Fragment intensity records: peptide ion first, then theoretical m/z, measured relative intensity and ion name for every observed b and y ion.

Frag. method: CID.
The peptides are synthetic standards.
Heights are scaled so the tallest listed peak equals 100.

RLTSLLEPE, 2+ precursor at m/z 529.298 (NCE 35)
245.113 → 71 <y2>
374.156 → 6 <y3>
455.771 → 3 <b8++>
487.240 → 1 <y4>
571.356 → 3 <b5>
684.440 → 12 <b6>
813.483 → 100 <b7>

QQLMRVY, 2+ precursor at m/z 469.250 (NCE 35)
182.081 → 60 <y1>
257.124 → 7 <b2>
281.150 → 16 <y2>
284.649 → 2 <y4++>
341.191 → 10 <y5++>
370.208 → 17 <b3>
378.713 → 23 <b6++>
437.251 → 100 <y3>
501.249 → 1 <b4>
568.291 → 47 <y4>
657.350 → 2 <b5>
681.375 → 35 <y5>
756.419 → 24 <b6>

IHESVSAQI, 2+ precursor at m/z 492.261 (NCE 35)
251.150 → 2 <b2>
260.160 → 10 <y2>
331.198 → 4 <y3>
362.685 → 19 <b7++>
380.193 → 2 <b3>
418.230 → 38 <y4>
426.714 → 100 <b8++>
435.719 → 3 <y8++>
467.225 → 2 <b4>
566.293 → 26 <b5>
653.325 → 17 <b6>
724.362 → 25 <b7>
733.373 → 1 <y7>
852.421 → 44 <b8>

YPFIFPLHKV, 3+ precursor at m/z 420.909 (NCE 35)
246.181 → 4 <y2>
261.123 → 20 <b2>
297.192 → 26 <y5++>
370.726 → 14 <y6++>
383.240 → 27 <y3>
408.192 → 5 <b3>
427.268 → 3 <y7++>
496.324 → 8 <y4>
500.803 → 59 <y8++>
508.274 → 2 <b8++>
521.276 → 22 <b4>
549.329 → 100 <y9++>
572.321 → 6 <b9++>
593.377 → 29 <y5>
668.344 → 17 <b5>
740.445 → 10 <y6>
765.397 → 2 <b6>
853.529 → 3 <y7>

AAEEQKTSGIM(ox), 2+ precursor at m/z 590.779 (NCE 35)
166.053 → 5 <y1>
272.124 → 5 <b3>
279.137 → 6 <y2>
329.164 → 3 <b6++>
336.159 → 6 <y3>
390.700 → 3 <y7++>
401.167 → 6 <b4>
423.191 → 11 <y4>
451.714 → 5 <b9++>
455.221 → 6 <y8++>
508.256 → 26 <b10++>
519.742 → 18 <y9++>
524.238 → 12 <y5>
529.225 → 15 <b5>
555.261 → 18 <y10++>
652.333 → 18 <y6>
657.320 → 8 <b6>
758.368 → 9 <b7>
780.392 → 12 <y7>
845.400 → 11 <b8>
902.421 → 8 <b9>
909.435 → 12 <y8>
1015.505 → 100 <b10>
1038.477 → 3 <y9>

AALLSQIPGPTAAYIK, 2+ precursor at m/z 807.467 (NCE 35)
369.250 → 2 <b4>
423.260 → 1 <y3>
494.297 → 1 <y4>
584.340 → 8 <b6>
679.888 → 10 <y13++>
697.424 → 48 <b7>
763.435 → 1 <y7>
794.477 → 2 <b8>
820.456 → 2 <y8>
917.509 → 100 <y9>
1030.593 → 10 <y10>
1120.636 → 1 <b12>
1158.652 → 3 <y11>
1191.673 → 1 <b13>
1245.684 → 5 <y12>
1354.737 → 1 <b14>
1467.821 → 2 <b15>

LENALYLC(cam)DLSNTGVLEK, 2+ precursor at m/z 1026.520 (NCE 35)
357.177 → 2 <b3>
389.239 → 24 <y3>
428.214 → 6 <b4>
488.308 → 5 <y4>
541.298 → 12 <b5>
545.329 → 14 <y5>
646.377 → 17 <y6>
704.361 → 18 <b6>
756.374 → 1 <y13++>
760.420 → 31 <y7>
812.916 → 2 <y14++>
817.445 → 16 <b7>
847.452 → 55 <y8>
848.435 → 6 <y15++>
905.456 → 7 <y16++>
960.536 → 32 <y9>
969.977 → 4 <y17++>
977.476 → 14 <b8>
1075.563 → 38 <y10>
1092.503 → 14 <b9>
1205.587 → 24 <b10>
1235.594 → 100 <y11>
1292.619 → 16 <b11>
1348.678 → 98 <y12>
1406.662 → 8 <b12>
1507.710 → 13 <b13>
1511.741 → 91 <y13>
1564.731 → 4 <b14>
1624.825 → 15 <y14>
1663.800 → 35 <b15>
1695.862 → 4 <y15>
1776.884 → 12 <b16>
1809.905 → 1 <y16>
1905.926 → 12 <b17>

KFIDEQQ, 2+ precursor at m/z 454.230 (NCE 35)
147.076 → 27 <y1>
275.135 → 19 <y2>
276.171 → 16 <b2>
381.195 → 11 <b6++>
389.255 → 98 <b3>
404.178 → 9 <y3>
504.282 → 21 <b4>
519.205 → 63 <y4>
632.289 → 12 <y5>
633.324 → 42 <b5>
761.383 → 100 <b6>
779.357 → 4 <y6>

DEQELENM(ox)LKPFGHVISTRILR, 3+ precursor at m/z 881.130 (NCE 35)
373.135 → 6 <b3>
479.314 → 3 <y8++>
502.178 → 9 <b4>
547.843 → 3 <y9++>
576.354 → 6 <y10++>
615.262 → 4 <b5>
649.888 → 3 <y11++>
698.415 → 100 <y12++>
744.305 → 4 <b6>
745.468 → 6 <y6>
762.462 → 25 <y13++>
774.356 → 3 <b13++>
819.004 → 27 <y14++>
842.885 → 27 <b14++>
858.552 → 9 <y7>
892.420 → 7 <b15++>
949.543 → 34 <y16++>
957.620 → 3 <y8>
992.478 → 1 <b17++>
1005.383 → 12 <b8>
1014.065 → 33 <y17++>
1070.607 → 22 <y18++>
1094.679 → 6 <y9>
1118.467 → 3 <b9>
1121.052 → 1 <b19++>
1135.128 → 7 <y19++>
1199.157 → 3 <y20++>
1234.136 → 4 <b21++>

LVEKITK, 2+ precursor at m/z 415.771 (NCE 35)
147.113 → 2 <y1>
213.160 → 23 <b2>
248.160 → 2 <y2>
342.202 → 2 <b3>
359.229 → 12 <y6++>
361.245 → 5 <y3>
489.340 → 9 <y4>
583.381 → 7 <b5>
618.382 → 100 <y5>
684.429 → 7 <b6>
717.451 → 9 <y6>

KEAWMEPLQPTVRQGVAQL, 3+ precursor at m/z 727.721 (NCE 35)
258.145 → 2 <b2>
260.160 → 5 <y2>
329.182 → 1 <b3>
331.198 → 10 <y3>
430.266 → 2 <y4>
435.761 → 1 <y8++>
436.702 → 7 <b7++>
486.285 → 1 <y9++>
487.287 → 2 <y5>
493.244 → 7 <b8++>
515.261 → 6 <b4>
534.812 → 86 <y10++>
557.273 → 100 <b9++>
598.841 → 12 <y11++>
605.800 → 4 <b10++>
615.346 → 9 <y6>
646.302 → 8 <b5>
656.324 → 9 <b11++>
703.909 → 6 <y13++>
705.858 → 17 <b12++>
768.431 → 6 <y14++>
771.447 → 12 <y7>
775.344 → 19 <b6>
783.909 → 11 <b13++>
833.951 → 3 <y15++>
847.938 → 11 <b14++>
870.516 → 4 <y8>
872.397 → 2 <b7>
876.448 → 14 <b15++>
925.983 → 99 <b16++>
926.991 → 43 <y16++>
961.501 → 72 <b17++>
962.509 → 30 <y17++>
971.563 → 3 <y9>
985.481 → 23 <b8>
1025.531 → 57 <b18++>
1027.030 → 32 <y18++>
1068.616 → 60 <y10>
1113.540 → 45 <b9>
1196.675 → 2 <y11>